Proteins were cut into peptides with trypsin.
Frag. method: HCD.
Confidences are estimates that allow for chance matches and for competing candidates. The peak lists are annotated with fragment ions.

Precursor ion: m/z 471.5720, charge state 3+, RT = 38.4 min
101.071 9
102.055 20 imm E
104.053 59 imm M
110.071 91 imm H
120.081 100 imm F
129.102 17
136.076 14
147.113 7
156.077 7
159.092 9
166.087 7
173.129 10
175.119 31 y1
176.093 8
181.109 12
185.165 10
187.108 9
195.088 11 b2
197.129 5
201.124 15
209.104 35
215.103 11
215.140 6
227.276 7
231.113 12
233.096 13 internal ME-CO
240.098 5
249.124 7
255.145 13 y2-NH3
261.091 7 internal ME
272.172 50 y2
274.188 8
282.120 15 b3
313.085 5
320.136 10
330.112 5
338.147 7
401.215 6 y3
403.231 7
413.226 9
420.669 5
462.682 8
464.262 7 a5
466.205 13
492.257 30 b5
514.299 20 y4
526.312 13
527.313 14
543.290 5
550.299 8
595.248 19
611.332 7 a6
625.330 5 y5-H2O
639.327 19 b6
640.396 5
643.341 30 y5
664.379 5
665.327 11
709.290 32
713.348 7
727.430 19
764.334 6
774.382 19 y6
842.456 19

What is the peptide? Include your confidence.
- HGSPLFMEIEPR (almost certain)

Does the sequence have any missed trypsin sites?
None present.